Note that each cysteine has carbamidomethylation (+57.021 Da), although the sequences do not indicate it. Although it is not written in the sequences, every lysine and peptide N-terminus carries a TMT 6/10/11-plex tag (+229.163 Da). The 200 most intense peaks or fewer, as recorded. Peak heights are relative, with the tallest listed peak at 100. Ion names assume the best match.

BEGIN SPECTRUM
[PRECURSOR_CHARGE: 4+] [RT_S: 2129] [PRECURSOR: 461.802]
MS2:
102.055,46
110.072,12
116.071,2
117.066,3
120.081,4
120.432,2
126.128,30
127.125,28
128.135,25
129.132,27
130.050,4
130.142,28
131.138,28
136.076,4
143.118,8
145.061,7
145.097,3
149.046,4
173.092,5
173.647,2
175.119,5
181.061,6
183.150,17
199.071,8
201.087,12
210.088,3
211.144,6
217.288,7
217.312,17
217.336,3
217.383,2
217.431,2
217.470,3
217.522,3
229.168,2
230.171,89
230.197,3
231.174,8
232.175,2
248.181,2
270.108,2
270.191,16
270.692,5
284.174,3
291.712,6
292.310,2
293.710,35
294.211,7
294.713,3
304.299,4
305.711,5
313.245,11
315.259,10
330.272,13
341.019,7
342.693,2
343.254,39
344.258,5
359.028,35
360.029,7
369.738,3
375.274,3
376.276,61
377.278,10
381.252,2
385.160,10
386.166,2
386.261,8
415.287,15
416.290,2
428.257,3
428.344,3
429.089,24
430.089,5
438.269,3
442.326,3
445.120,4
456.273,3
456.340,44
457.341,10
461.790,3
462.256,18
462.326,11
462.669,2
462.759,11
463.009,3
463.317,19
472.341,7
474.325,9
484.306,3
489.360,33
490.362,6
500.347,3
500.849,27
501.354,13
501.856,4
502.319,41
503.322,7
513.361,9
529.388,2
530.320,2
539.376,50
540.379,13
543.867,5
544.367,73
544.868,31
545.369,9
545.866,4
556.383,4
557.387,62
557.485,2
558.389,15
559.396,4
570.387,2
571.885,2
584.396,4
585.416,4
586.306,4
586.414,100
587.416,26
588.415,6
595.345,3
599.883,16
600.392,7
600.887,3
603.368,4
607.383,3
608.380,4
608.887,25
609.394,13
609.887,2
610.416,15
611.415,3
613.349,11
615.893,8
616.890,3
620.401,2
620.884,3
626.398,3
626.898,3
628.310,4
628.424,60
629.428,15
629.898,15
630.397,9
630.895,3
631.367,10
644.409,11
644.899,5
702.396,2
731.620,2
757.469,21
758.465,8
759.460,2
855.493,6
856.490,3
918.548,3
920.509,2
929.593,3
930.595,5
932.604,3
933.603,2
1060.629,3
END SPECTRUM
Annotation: E immonium = 102.055 | internal SG-CO = 117.066 | reporter = 126.128 | reporter = 127.125 | reporter = 128.135 | reporter = 129.132 | reporter = 130.142 | reporter = 131.138 | internal SG = 145.061 | internal TA-CO = 145.097 | internal TA = 173.092 | internal PL-CO = 183.150 | internal AE = 201.087 | internal PL = 211.144 | cleaved tag = 230.171 | cleaved tag M+1 = 231.174 | cleaved tag M+2 = 232.175 | y3²⁺ = 293.710 | y3²⁺ M+1 = 294.211 | y3²⁺ M+2 = 294.713 | a1 = 315.259 | b1 = 343.254 | b1 M+1 = 344.258 | y1 = 376.276 | y1 M+1 = 377.278 | internal GK = 415.287 | internal GK M+1 = 416.290 | a2 = 428.344 | b2 = 456.340 | b2 M+1 = 457.341 | y4²⁺ = 472.341 | internal SGK-H2O = 484.306 | y2 = 489.360 | y2 M+1 = 490.362 | y5²⁺ = 500.849 | y5²⁺ M+1 = 501.354 | y5²⁺ M+2 = 501.856 | internal SGK = 502.319 | internal SGK M+1 = 503.322 | a3 = 529.388 | b3-H2O = 539.376 | b3-H2O M+1 = 540.379 | y6²⁺ = 544.367 | y6²⁺ M+1 = 544.868 | y6²⁺ M+2 = 545.369 | y6²⁺ M+3 = 545.866 | b3 = 557.387 | b3 M+1 = 558.389 | b3 M+2 = 559.396 | y3 = 586.414 | y3 M+1 = 587.416 | y3 M+2 = 588.415 | y7-H2O²⁺ = 599.883 | y7²⁺ = 608.887 | y7²⁺ M+1 = 609.394 | b4-H2O = 610.416 | b4-H2O M+1 = 611.415 | b8-H2O²⁺ = 620.884 | b4 = 628.424 | b4 M+1 = 629.428 | b8²⁺ = 629.898 | b8²⁺ M+1 = 630.397 | b8²⁺ M+2 = 630.895 | internal ESGK = 631.367 | y8²⁺ = 644.409 | b5 = 757.469
Candidate sequences:
  IITAESGKPLK - high
Calculated monoisotopic mass: 1843.1751 Da
Matched intensity: 72%
Backbone bonds with an ion: 10 of 10
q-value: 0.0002
Species: Rattus norvegicus
Precursor neutral mass: 1843.179 Da

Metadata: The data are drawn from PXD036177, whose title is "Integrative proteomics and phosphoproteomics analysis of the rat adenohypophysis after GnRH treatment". Species of origin: Rattus norvegicus. Digestion was done with trypsin. MS/MS on Q Exactive HF, fragmentation by HCD.